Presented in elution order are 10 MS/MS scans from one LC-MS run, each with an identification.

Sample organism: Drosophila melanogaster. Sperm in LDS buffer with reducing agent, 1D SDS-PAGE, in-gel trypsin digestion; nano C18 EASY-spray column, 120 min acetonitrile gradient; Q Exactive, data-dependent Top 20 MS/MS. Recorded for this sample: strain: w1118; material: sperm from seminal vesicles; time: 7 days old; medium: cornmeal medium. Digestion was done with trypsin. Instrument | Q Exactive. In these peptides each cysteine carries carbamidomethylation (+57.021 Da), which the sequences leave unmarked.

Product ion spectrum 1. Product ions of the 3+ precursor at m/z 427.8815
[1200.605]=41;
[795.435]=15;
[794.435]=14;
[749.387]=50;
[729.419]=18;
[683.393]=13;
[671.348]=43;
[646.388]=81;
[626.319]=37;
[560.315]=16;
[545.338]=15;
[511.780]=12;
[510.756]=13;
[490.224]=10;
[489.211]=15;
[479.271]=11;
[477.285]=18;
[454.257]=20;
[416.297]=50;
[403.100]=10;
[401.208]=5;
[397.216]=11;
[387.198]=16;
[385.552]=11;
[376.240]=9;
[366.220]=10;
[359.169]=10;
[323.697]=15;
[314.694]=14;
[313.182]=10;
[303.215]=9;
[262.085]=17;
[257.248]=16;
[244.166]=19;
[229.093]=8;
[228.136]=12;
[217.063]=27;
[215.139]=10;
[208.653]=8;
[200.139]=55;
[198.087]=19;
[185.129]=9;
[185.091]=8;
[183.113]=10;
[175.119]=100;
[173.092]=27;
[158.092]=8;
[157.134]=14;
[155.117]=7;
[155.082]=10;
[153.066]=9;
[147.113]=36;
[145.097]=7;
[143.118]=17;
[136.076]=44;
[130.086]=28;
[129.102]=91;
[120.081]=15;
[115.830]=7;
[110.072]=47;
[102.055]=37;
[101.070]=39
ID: M[+15.9949]NNLM[+15.9949]TELKR
Posterior probability: 99%
Not ruled out: none in contention
Intensity explained: 34%
Order not fixed by the main ion series: M1-N2, N3-L4
Identified fragments: y1+ 175.119, y5+ 646.388, y3-NH3++ 200.139, y3+ 416.297, imm. E 102.055, b2-CH4SO+ 198.087, y6-CH4SO+ 729.419, b2+ 262.085, b4+ 489.211, y4+ 545.338, y5++ 323.697, y5-H2O++ 314.694, y6++ 397.216, y2+ 303.215, y1-NH3+ 158.092, y3++ 208.653

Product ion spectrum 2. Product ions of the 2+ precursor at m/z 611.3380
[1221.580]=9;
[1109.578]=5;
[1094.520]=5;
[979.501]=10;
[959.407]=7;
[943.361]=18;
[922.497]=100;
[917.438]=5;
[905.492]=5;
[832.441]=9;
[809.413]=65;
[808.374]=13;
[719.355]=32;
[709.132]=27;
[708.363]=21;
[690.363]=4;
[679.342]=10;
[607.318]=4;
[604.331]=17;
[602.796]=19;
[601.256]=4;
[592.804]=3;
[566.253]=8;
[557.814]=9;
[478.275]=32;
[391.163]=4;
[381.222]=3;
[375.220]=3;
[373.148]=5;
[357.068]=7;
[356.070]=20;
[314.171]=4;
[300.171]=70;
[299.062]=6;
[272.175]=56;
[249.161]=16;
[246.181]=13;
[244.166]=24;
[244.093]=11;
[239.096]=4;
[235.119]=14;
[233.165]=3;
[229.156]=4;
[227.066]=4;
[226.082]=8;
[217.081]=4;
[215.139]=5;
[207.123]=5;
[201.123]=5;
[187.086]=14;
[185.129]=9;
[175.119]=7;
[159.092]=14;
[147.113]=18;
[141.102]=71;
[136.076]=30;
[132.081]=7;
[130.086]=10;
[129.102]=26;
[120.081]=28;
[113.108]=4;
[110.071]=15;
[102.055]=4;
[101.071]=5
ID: IWITTEPHPK
Posterior probability: 90%
Not ruled out: none in contention
Intensity explained: 49%
Order not fixed by the main ion series: I1-W2
Identified fragments: y8+ 922.497, b2+ 300.171, y7+ 809.413, a2+ 272.175, y4+ 478.275, y1-H2O+ 129.102, y2+ 244.166, y6+ 708.363, y1+ 147.113, imm. H 110.071, PH internal 235.119, imm. W 159.092, y1-NH3+ 130.086, IT internal 215.139, PH-CO internal 207.123, imm. E 102.055, y6-H2O+ 690.363, y5+ 607.318, y3+ 381.222
Another precursor seems to contribute: QDFIDGTAEVK (2+), giving b2+ 244.093, y2+ 246.181, y3+ 375.220, b3+ 391.163, y6+ 604.331, y7+ 719.355, y8+ 832.441, y9+ 979.501

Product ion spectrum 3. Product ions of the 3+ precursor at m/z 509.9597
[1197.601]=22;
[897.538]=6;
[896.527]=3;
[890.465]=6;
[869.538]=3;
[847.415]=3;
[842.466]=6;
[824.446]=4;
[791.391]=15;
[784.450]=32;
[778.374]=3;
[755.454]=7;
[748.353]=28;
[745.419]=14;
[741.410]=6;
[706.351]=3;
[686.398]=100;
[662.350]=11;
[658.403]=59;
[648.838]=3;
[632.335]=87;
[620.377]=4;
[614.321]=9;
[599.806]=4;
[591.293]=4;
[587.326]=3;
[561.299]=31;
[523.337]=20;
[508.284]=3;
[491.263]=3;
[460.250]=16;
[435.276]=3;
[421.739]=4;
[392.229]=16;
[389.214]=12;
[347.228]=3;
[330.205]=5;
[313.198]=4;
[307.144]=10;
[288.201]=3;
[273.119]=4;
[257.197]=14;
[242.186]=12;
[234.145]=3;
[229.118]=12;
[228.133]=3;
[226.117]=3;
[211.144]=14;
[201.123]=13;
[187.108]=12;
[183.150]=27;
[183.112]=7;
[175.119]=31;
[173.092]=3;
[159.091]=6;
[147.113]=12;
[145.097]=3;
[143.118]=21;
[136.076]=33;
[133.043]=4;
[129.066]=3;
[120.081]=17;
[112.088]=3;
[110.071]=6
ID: VGRPLYPIATAVDR
Posterior probability: 99%
Not ruled out: none in contention
Intensity explained: 59%
Order not fixed by the main ion series: V1-R3, P4-L5, V12-D13
Identified fragments: b6+ 686.398, y6+ 632.335, a6+ 658.403, imm. Y 136.076, y5+ 561.299, y1+ 175.119, PL-CO internal 183.150, b5+ 523.337, y4+ 460.250, b7++ 392.229, PL internal 211.144, y7+ 745.419, y3+ 389.214, y6-H2O+ 614.321, y8+ 842.466, y2-NH3+ 273.119, b3+ 313.198, y8++ 421.739, AT-CO internal 145.097, AT internal 173.092, b8+ 896.527, imm. R-NH3 112.088
Another precursor seems to contribute: GAVEEWLSK (2+), giving b2+ 129.066, y1+ 147.113, b3+ 228.133, y2+ 234.145, y3+ 347.228, y5+ 662.350, y6+ 791.391, y7+ 890.465

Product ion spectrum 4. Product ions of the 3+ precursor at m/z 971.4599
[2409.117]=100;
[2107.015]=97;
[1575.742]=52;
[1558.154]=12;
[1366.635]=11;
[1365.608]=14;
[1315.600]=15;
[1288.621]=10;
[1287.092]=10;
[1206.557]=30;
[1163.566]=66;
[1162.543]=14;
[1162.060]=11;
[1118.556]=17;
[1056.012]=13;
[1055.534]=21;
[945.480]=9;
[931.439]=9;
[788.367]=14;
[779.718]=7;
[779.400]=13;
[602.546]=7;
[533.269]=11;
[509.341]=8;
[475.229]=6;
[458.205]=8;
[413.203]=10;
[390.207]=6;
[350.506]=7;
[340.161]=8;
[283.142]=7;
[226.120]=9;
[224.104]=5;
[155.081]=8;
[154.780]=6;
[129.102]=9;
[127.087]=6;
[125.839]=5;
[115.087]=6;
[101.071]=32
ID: GPQGYSSGAPGSYKPISDPTADFLESQR
Posterior probability: 90%
Not ruled out: none in contention
Intensity explained: 40%
Order not fixed by the main ion series: G1-P2, Y5-S6, G8-K14, P15-I16, S17-D18, P19-D22, F23-E25, S26-R28
Identified fragments: y10+ 1163.566, y14+ 1575.742, imm. Q 101.071, y21++ 1118.556, y25++ 1315.600, y12+ 1365.608, y6+ 779.400, PGSYK internal 533.269, y22++ 1162.060, y24++ 1287.092, PISD internal 413.203, b4+ 340.161, b2+ 155.081, b3+ 283.142, y3+ 390.207, a2+ 127.087

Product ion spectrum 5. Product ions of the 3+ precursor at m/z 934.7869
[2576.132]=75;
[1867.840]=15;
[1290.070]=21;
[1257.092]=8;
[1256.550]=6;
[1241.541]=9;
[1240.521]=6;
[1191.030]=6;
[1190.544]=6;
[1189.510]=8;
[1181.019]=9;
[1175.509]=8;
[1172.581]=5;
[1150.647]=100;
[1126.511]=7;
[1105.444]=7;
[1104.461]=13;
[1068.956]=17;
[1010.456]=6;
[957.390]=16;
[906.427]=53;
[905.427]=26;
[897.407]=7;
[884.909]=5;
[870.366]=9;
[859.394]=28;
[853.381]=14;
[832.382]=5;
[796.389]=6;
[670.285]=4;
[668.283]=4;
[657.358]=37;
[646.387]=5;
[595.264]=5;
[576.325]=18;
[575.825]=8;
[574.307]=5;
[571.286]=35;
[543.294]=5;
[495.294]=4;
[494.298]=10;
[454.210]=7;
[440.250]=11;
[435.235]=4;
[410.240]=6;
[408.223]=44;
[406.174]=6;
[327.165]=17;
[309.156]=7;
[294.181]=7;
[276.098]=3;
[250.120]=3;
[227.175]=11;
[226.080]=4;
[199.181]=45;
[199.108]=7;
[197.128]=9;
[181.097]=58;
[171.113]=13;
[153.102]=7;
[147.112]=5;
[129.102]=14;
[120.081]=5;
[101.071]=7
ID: IIPTQLTQDQVDKM[+15.9949]AFSAETDCFK
Posterior probability: 90%
Not ruled out: none in contention
Intensity explained: 34%
Order not fixed by the main ion series: P3-L6, T7-M14, A18-E19, T20-D21
Identified fragments: y22+ 2576.132, a2+ 199.181, y22+++ 859.394, y18++ 1068.956, PTQ internal 327.165, y8+ 957.390, y1-H2O+ 129.102, y9+ 1104.461, b2+ 227.175, IPTQ internal 440.250, y7+ 870.366, y20-NH3++ 1181.019, y10+ 1175.509, PTQ-H2O internal 309.156, imm. Q 101.071, y3+ 454.210, y2+ 294.181, y1+ 147.112, imm. F 120.081, y5+ 670.285

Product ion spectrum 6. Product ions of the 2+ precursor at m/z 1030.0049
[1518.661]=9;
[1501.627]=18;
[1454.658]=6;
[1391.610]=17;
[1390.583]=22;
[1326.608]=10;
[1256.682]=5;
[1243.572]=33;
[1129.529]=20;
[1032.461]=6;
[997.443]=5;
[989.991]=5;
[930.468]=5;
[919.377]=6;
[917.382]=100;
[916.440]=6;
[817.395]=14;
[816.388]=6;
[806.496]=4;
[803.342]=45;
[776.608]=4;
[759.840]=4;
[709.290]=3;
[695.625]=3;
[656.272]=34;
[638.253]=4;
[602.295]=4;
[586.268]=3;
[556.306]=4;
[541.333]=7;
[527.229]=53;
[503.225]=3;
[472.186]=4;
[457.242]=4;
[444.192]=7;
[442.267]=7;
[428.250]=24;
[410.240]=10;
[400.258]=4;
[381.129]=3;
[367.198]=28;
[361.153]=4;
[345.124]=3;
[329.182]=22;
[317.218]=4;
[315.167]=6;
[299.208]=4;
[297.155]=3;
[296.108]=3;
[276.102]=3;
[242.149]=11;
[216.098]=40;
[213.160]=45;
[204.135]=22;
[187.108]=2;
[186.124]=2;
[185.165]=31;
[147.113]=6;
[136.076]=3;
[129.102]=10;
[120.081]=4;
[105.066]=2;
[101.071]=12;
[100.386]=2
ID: IVSQLQM[+15.9949]NVINFECYGK
Posterior probability: 99%
Not ruled out: none in contention
Intensity explained: 81%
Order not fixed by the main ion series: I1-V2, S3-Q4, Q6-M7, V9-I10
Identified fragments: y7+ 917.382, y4+ 527.229, y6+ 803.342, b2+ 213.160, SQ internal 216.098, y5+ 656.272, y10+ 1243.572, a2+ 185.165, y3+ 367.198, b4+ 428.250, y2+ 204.135, SQL internal 329.182, y9+ 1129.529, y12-NH3+ 1501.627, imm. Q 101.071, QL internal 242.149, y1-H2O+ 129.102, y11-CH4SO+ 1326.608, b4-H2O+ 410.240, y12+ 1518.661, b5+ 541.333, y1+ 147.113, VSQ internal 315.167, y13++ 816.388, b8+ 930.468, b11+ 1256.682, M[+15.9949]NV internal 361.153, y12++ 759.840, SQLQ internal 457.242, imm. F 120.081, y5-H2O+ 638.253, a4+ 400.258, VSQ-H2O internal 297.155, LQM[+15.9949]N internal 503.225, QM[+15.9949] internal 276.102, imm. Y 136.076, y2-NH3+ 187.108, y2-H2O+ 186.124

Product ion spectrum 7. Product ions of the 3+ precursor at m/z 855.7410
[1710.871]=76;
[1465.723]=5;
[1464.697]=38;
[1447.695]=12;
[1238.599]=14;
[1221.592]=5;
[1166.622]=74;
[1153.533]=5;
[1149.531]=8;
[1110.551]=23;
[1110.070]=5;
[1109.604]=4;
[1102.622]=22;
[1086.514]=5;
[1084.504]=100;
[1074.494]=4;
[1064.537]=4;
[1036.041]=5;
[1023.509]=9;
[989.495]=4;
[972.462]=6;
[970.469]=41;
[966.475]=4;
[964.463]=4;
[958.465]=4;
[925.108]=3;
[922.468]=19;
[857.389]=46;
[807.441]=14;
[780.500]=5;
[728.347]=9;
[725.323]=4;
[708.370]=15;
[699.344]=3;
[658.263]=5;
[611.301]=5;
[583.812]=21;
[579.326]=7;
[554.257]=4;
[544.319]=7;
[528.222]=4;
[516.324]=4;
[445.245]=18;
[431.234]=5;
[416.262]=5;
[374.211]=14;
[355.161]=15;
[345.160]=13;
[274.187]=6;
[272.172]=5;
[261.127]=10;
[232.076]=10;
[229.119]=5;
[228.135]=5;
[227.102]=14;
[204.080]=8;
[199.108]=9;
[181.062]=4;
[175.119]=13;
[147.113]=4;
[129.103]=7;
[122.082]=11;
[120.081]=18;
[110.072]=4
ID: CRLDSLEINPEQSTDVEYLQR
Posterior probability: 90%
Not ruled out: none in contention
Intensity explained: 50%
Order not fixed by the main ion series: C1-N9, P10-E11, L19-Q20
Identified fragments: b9-NH3+ 1084.504, b7-NH3+ 857.389, b8-NH3+ 970.469, y12+ 1464.697, y9+ 1110.551, y7+ 922.468, PEQ internal 355.161, y5+ 708.370, y6+ 807.441, y10+ 1238.599, PE internal 227.102, y1+ 175.119, y12-NH3+ 1447.695, PE-CO internal 199.108, y8+ 1023.509, b12++ 728.347, y4+ 579.326, y3+ 416.262, y10-NH3+ 1221.592, IN internal 228.135, LD internal 229.119, y10-NH3++ 611.301, b4-NH3+ 528.222, y16-H2O++ 958.465

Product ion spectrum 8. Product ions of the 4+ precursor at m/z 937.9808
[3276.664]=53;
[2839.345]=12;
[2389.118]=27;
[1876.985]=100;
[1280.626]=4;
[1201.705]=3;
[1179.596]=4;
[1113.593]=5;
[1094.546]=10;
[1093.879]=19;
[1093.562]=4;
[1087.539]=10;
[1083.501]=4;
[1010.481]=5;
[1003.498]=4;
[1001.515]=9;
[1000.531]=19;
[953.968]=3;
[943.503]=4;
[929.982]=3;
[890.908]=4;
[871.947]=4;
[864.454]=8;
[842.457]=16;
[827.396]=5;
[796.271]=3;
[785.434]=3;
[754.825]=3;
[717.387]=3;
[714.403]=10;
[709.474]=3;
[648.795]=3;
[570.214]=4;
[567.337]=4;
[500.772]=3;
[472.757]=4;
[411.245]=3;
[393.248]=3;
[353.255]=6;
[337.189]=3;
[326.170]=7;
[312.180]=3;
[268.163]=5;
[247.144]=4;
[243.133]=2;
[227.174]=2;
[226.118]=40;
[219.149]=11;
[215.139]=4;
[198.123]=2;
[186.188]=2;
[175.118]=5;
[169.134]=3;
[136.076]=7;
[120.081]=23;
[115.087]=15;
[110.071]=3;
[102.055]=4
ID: FVPQPVEISQQSVYDRYDILEEIGTGAFGVVHR
Posterior probability: 90%
Not ruled out: none in contention
Intensity explained: 28%
Order not fixed by the main ion series: F1-V2, P3-I8, S9-I23, G29-V30
Identified fragments: imm. F 120.081, y10+ 1000.531, y8+ 842.457, y25+ 2839.345, a2+ 219.149, y6+ 714.403, imm. Y 136.076, PVE internal 326.170, y1+ 175.118, b17-NH3++ 1010.481, y9+ 943.503, b2+ 247.144, y5+ 567.337, imm. E 102.055, y2+ 312.180, y10++ 500.772, y17-NH3++ 929.982, y7+ 785.434, y3+ 411.245, imm. H 110.071

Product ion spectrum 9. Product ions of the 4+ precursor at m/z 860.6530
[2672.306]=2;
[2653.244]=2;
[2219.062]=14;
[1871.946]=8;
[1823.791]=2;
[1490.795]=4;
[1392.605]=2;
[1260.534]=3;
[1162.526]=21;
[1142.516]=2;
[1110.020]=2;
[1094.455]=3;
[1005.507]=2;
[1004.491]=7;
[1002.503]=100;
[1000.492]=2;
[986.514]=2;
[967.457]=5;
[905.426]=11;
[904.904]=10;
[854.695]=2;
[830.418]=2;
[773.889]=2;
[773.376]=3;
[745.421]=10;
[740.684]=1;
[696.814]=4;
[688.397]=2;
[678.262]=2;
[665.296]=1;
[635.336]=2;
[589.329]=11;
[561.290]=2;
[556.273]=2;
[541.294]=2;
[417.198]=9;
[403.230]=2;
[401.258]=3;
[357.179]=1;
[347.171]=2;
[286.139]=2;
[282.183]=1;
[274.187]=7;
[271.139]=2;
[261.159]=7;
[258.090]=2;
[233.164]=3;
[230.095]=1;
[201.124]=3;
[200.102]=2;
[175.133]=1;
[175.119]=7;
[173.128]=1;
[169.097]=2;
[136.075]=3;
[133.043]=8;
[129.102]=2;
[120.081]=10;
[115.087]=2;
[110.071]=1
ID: LSDTPANM[+15.9949]M[+15.9949]TPSIFAQAAVDALCPCGVSVEVR
Posterior probability: 90%
Not ruled out: none in contention
Intensity explained: 67%
Order not fixed by the main ion series: L1-S2, D3-T4, P5-T10, P11-L22, P24-C25, S28-V29
Identified fragments: y9+ 1002.503, y10+ 1162.526, y5+ 589.329, y7+ 745.421, imm. F 120.081, b4+ 417.198, imm. C(cam) 133.043, y2+ 274.187, IF internal 261.159, y1+ 175.119, IF-CO internal 233.164, b10+ 1094.455, b2+ 201.124, b12-H2O+ 1260.534, AQ internal 200.102, TPS internal 286.139, PANM[+15.9949]M[+15.9949]T internal 678.262, PA internal 169.097, CP internal 258.090, y3+ 403.230, AQA internal 271.139, y6+ 688.397, FAQ internal 347.171, CP-CO internal 230.095, AAVD internal 357.179, a2+ 173.128

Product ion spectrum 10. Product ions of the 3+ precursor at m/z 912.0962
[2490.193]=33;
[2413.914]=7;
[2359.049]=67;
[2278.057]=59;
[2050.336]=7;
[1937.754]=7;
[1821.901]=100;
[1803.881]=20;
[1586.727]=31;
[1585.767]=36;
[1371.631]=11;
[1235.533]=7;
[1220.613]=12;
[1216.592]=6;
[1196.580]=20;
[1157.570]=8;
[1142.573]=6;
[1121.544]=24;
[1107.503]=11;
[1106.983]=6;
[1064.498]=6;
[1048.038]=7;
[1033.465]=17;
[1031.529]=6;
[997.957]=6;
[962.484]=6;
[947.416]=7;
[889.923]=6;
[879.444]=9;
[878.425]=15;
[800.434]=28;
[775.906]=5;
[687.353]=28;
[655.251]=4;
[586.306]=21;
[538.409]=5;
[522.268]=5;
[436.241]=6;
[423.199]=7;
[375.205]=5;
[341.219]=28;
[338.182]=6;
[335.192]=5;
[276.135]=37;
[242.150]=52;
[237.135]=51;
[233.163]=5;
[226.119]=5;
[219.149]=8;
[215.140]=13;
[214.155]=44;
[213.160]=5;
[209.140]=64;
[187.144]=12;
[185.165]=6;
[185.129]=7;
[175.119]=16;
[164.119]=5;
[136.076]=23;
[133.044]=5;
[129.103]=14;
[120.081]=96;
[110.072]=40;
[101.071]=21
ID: AGFVFFATDEWHQSEETLEYTVK
Posterior probability: 90%
Not ruled out: none in contention
Intensity explained: 23%
Order not fixed by the main ion series: A1-F3, E10-K23
Identified fragments: imm. F 120.081, imm. H 110.072, b3+ 276.135, imm. Y 136.076, a2+ 101.071, y17++ 1033.465, y1-H2O+ 129.103, y15++ 947.416, y14++ 889.923, y18++ 1106.983, y16++ 997.957, b5+ 522.268, b4+ 375.205